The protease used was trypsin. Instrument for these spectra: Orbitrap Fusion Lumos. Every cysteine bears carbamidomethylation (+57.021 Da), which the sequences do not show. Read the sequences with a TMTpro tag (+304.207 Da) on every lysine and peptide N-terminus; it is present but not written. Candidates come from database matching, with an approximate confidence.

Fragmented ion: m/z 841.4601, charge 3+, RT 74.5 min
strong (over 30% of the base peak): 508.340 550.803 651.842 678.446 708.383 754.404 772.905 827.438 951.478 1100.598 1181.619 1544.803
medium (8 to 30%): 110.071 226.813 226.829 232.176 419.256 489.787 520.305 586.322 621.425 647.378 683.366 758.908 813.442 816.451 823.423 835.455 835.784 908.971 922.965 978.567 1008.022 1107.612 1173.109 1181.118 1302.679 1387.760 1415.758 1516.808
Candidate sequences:
  GREPQLDAMLEHYGIKG, probability 0.99
Formula: C99[13C]14H182N26[15N]4O32S
Calculated monoisotopic mass: 2521.3608 Da
Share of listed intensity explained: 67%
Backbone bonds with an ion: 9 of 16
Observed mass: 2521.358 Da
Order not shown by the fragments: G1-E3, P4-D7, H12-Y13, K16-G17
Peak assignments: 110.071: imm. H; 489.787: y6²⁺; 508.340: y2; 550.803: b7²⁺; 586.322: b8²⁺; 621.425: y3; 647.378: b3; 651.842: b9²⁺; 678.446: y4; 708.383: b10²⁺; 772.905: b11²⁺; 835.455: parent-H2O³⁺; 835.784: parent-NH3³⁺; 922.965: b13²⁺; 951.478: b14²⁺; 978.567: y6; 1008.022: b15²⁺; 1100.598: b7; 1107.612: y7; 1302.679: b9; 1387.760: a10; 1415.758: b10; 1516.808: a11; 1544.803: b11